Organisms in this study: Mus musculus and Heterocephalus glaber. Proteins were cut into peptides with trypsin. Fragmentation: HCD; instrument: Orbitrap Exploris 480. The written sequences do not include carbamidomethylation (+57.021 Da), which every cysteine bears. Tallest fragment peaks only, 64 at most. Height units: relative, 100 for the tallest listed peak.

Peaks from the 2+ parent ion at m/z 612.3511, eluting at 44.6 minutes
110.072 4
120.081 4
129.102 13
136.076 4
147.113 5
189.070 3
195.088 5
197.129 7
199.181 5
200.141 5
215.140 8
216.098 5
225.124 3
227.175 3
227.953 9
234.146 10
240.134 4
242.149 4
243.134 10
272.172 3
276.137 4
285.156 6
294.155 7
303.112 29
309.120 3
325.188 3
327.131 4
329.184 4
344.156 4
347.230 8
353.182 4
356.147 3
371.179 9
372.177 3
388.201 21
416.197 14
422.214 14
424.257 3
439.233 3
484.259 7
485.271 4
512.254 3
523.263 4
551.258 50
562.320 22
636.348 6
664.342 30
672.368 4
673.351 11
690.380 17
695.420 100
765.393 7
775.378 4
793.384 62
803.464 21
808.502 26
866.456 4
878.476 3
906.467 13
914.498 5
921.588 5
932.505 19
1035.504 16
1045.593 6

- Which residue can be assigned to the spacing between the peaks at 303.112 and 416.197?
  The separation is 113.085, consistent with leucine or isoleucine (L/I) at residue mass 113.084.

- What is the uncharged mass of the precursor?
  A neutral mass of 1222.688 Da follows from (m/z − 1.00728) × 2.

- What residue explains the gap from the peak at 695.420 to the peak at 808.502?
  The match is leucine or isoleucine (L/I): gap 113.082, residue mass 113.084.

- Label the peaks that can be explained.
  272.17: y2 +PR, 695.42: y6, 808.50: y7 +I, 921.59: y8 +I, 189.07: b2 +MG, 303.11: b3 +N, 416.20: b4 +I, 512.25: b5-17, 388.20: a4, 285.16: GNI internal, 325.19: PLN internal, 424.26: PLNV internal

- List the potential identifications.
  {"MGNIIPLNVPR": 0.99}

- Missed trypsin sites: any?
  Missed sites: 0.

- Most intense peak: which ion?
  That peak, m/z 695.420, is y6: the last 6 residues (PLNVPR), charge 1+.